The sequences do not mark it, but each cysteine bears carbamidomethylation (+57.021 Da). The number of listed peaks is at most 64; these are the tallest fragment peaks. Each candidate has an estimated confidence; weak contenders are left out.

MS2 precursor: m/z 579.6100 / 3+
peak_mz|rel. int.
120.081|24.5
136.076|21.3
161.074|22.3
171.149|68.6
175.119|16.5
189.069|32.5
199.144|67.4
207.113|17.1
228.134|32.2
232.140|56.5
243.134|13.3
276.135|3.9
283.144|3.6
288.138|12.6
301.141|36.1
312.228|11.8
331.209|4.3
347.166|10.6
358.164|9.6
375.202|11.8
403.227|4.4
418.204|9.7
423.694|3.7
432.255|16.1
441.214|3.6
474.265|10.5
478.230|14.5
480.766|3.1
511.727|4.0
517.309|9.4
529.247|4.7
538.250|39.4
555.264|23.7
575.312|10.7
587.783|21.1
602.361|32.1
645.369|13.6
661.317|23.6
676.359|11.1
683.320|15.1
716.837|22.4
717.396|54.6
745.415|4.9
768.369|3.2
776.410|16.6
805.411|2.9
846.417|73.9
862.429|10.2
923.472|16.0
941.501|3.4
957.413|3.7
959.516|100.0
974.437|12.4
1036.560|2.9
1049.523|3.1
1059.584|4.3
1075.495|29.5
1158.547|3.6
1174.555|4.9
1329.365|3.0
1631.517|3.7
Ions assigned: 232.140 (y2), 538.250 (y9²⁺), 189.069 (b2), 1075.495 (y9), 120.081 (imm. F), 555.264 (y5), 661.317 (y11²⁺), 716.837 (y12-NH3²⁺), 161.074 (a2), 136.076 (imm. Y), 587.783 (y10²⁺), 175.119 (y1), 683.320 (y6), 288.138 (b3), 974.437 (y8), 375.202 (int. VQF), 347.166 (y3), 418.204 (y4), 1174.555 (y10), 529.247 (y9-H2O²⁺), 423.694 (y7²⁺), 957.413 (y8-NH3)
Leading candidate: GMVQFVTQYQHADGR
Assignment confidence: high
Runners-up: none in contention
Chemical formula: C75H113N23O23S; Explained intensity: 37%; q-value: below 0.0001; Protein match: Protein transport protein SEC23 (sec-23, Q9U2Z1); Precursor neutral mass: 1735.808 Da
Apparently also in the isolation window: VVLEDGLTVGR (2+), giving 199.144 (b2), 312.228 (b3), 331.209 (y3), 432.255 (y4), 602.361 (y6), 959.516 (y9)

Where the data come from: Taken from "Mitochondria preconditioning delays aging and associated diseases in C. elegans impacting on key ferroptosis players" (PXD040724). organism=Caenorhabditis elegans. About 4000 worms per sample lysed with a TissueLyser II, in-solution tryptic digestion, micro-SPE clean-up, LC-MS/MS on a Q Exactive. Cleaved with trypsin. The instrument in this experiment was Q Exactive.